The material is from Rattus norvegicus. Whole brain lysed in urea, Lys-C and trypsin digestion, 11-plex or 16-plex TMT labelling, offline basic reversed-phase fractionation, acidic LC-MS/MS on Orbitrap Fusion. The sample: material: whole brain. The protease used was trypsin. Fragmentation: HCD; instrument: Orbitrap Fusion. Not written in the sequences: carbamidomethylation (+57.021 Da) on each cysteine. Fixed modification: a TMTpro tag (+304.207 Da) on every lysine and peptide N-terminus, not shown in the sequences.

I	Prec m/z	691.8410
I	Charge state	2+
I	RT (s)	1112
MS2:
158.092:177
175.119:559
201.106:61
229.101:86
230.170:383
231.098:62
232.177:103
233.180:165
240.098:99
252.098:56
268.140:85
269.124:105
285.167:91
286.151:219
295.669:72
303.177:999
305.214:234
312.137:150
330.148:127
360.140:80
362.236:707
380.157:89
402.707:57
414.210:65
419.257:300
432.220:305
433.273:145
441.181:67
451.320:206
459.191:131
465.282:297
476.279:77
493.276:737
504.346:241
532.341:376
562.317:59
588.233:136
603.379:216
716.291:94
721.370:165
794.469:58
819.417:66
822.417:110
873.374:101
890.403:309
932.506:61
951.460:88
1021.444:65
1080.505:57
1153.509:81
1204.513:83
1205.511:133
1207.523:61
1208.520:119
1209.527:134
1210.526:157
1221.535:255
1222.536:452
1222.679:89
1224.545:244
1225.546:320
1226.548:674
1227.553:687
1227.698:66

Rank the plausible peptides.
GMPMTEEQR
Match probability: 0.99
Other contenders: none close

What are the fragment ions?
m/z 158.092: y1-NH3
m/z 175.119: y1
m/z 285.167: y2-H2O
m/z 286.151: y2-NH3
m/z 303.177: y2
m/z 305.214: tag ion
m/z 312.137: int(PMT-H2O)
m/z 330.148: int(PMT)
m/z 360.140: int(MPM)
m/z 362.236: b1
m/z 414.210: y3-H2O
m/z 432.220: y3
m/z 459.191: int(PMTE)
m/z 465.282: a2
m/z 493.276: b2
m/z 588.233: int(PMTEE)
m/z 716.291: int(PMTEEQ)
m/z 721.370: b4
m/z 822.417: b5
m/z 873.374: y7-NH3
m/z 890.403: y7
m/z 951.460: b6
m/z 1021.444: y8
m/z 1080.505: b7

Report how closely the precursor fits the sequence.
Using the theoretical m/z of 691.8400, one obtains an error of +1.4 ppm.

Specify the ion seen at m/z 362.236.
mz=362.236; ion=b1; description=the first residue (G), charge 1+

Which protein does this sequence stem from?
Neurobeachin (Nbea, A0A8I6AP41), residues 1301 to 1309.

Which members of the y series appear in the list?
y1, y2, y3, y7 and y8.